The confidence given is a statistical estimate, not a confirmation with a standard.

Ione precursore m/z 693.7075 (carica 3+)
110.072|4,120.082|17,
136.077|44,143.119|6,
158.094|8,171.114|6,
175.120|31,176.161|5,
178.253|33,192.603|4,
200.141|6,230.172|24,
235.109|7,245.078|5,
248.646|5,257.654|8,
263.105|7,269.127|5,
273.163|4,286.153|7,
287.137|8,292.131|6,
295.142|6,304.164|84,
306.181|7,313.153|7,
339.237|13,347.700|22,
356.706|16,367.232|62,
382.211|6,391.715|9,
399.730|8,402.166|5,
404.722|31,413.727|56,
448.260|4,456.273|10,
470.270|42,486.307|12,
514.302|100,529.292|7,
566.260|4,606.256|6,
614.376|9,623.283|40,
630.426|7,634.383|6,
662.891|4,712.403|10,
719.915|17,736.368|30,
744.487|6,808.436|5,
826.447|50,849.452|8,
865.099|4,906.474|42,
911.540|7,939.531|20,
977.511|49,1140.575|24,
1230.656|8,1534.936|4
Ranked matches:
1. [TMT6plex]-HFPTNLYAGILGFDER (prob. 99%)
Modifications: a TMT 6/10/11-plex tag on the N-terminus | Mass error: +10.5 ppm | Taxon: Desulfitobacterium hafniense | Residues whose order the peaks leave open: F13-D14
Peak labels:
110.072|4 (H immonium),120.082|17 (F immonium),
136.077|44 (Y immonium),143.119|6 (internal GI-CO),
158.094|8 (y1-NH3),171.114|6 (internal GI),
175.120|31 (y1),176.161|5 (?),
178.253|33 (?),192.603|4 (?),
200.141|6 (?),230.172|24 (tag ion),
235.109|7 (internal YA),245.078|5 (internal DE),
248.646|5 (b2-H2O²⁺),257.654|8 (b2²⁺),
263.105|7 (internal FD),269.127|5 (?),
273.163|4 (?),286.153|7 (y2-H2O),
287.137|8 (y2-NH3),292.131|6 (internal YAG),
295.142|6 (internal PTN-H2O),304.164|84 (y2),
306.181|7 (b3²⁺),313.153|7 (internal PTN),
339.237|13 (a1),347.700|22 (b4-H2O²⁺),
356.706|16 (b4²⁺),367.232|62 (b1),
382.211|6 (?),391.715|9 (?),
399.730|8 (?),402.166|5 (y3-NH3),
404.722|31 (b5-H2O²⁺),413.727|56 (b5²⁺),
448.260|4 (?),456.273|10 (?),
470.270|42 (b6²⁺),486.307|12 (a2),
514.302|100 (b2),529.292|7 (?),
566.260|4 (y4),606.256|6 (y5-NH3),
614.376|9 (?),623.283|40 (y5),
630.426|7 (?),634.383|6 (?),
662.891|4 (?),712.403|10 (b4),
719.915|17 (b11-H2O²⁺),736.368|30 (y6),
744.487|6 (?),808.436|5 (b5-H2O),
826.447|50 (b5),849.452|8 (y7),
865.099|4 (?),906.474|42 (y8),
911.540|7 (a6),939.531|20 (b6),
977.511|49 (y9),1140.575|24 (y10),
1230.656|8 (b9),1534.936|4 (?)

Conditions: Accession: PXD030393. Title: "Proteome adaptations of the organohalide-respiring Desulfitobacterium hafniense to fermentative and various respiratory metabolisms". organism=Desulfitobacterium hafniense DCB-2. Experimental condition: strain: DCB-2; material: cells; extract: OFF-Gel peptide fraction; fraction: 05. For digestion, trypsin was used. Acquisition: HCD on Orbitrap Fusion Lumos.